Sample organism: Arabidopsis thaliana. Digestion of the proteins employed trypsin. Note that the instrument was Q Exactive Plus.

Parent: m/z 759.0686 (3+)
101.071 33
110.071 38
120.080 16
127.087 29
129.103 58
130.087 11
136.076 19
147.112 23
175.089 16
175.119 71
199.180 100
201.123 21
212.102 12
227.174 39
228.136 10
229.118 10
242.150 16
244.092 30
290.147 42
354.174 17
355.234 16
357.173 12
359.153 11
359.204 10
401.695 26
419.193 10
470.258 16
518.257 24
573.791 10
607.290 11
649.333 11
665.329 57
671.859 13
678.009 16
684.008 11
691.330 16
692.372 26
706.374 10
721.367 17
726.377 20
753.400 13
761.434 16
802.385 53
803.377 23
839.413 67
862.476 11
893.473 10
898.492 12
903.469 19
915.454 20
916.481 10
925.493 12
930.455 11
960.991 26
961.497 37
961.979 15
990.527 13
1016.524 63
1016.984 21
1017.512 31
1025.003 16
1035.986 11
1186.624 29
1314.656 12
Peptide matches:
- LLQDKPEHQGLTLHFVEDR	99%
Mods: none | Molecular formula: C101H159N29O31 | Matched intensity: 66% | Backbone bonds with an ion: 17 of 18 | Protein match: Ribosomal RNA small subunit methyltransferase G (At2g45990, A0A178W200) | Species: Arabidopsis thaliana | Residues whose order the peaks leave open: P6-E7
Fragment assignments: 199.180 -> a(2); 175.119 -> y(1); 839.413 -> y(14) 2+; 1016.524 -> y(8); 665.329 -> y(5); 802.385 -> y(6); 290.147 -> y(2); 227.174 -> b(2); 110.071 -> immonium H; 961.497 -> b(8); 101.071 -> immonium Q; 244.092 -> int QD; 1186.624 -> y(10); 401.695 -> y(6) 2+; 960.991 -> y(16) 2+; 518.257 -> y(4); 201.123 -> int VE-CO; 915.454 -> y(7); 726.377 -> y(12) 2+; 903.469 -> y(15) 2+; 721.367 -> y(18) 3+; 355.234 -> b(3); 1025.003 -> y(17) 2+; 242.150 -> int LQ; 120.080 -> immonium F; 470.258 -> b(4); 753.400 -> precursor-NH3 3+; 671.859 -> b(12)-H2O 2+; 1314.656 -> y(11); 649.333 -> y(11)-NH3 2+; 573.791 -> b(10) 2+; 419.193 -> y(3); 229.118 -> int VE